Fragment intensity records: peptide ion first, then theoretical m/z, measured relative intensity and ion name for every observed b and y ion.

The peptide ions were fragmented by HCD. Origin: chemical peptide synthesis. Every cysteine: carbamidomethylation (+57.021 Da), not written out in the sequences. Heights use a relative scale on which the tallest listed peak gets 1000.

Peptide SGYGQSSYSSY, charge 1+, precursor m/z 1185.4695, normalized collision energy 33
(493.204 1000)(b5) (308.124 950)(b3) (365.146 825)(b4) (580.236 600)(b6) (269.113 400)(y2) (356.145 300)(y3) (667.268 288)(b7) (182.081 238)(y1) (830.332 213)(b8) (693.273 188)(y6)
(519.209 100)(y4) (606.241 100)(y5) (917.364 100)(b9) (878.353 88)(y8)

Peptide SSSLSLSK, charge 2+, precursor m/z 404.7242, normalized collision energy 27
(634.377 1000)(y6) (175.071 390)(b2) (434.261 340)(y4) (721.409 240)(y7) (547.345 230)(y5) (234.145 190)(y2) (147.113 140)(y1) (347.229 70)(y3) (262.103 30)(b3) (317.692 20)(y6++)

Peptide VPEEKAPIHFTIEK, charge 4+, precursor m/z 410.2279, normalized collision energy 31
(513.612 1000)(y13+++) (147.113 430)(y1) (387.711 240)(y6++) (637.356 240)(y5) (490.287 160)(y4) (492.779 160)(y8++) (774.414 160)(y6) (276.155 140)(y2) (984.551 130)(y8) (721.388 110)(y12++)
(528.298 100)(y9++) (656.867 100)(y11++) (389.239 70)(y3) (592.345 60)(y10++) (438.247 50)(y11+++) (481.261 40)(y12+++) (1055.588 40)(y9) (197.128 30)(b2) (328.855 30)(y8+++) (326.171 20)(b3)
(444.253 20)(y7++) (887.499 20)(y7) (574.809 10)(b10++) (625.332 10)(b11++) (1148.610 10)(b10)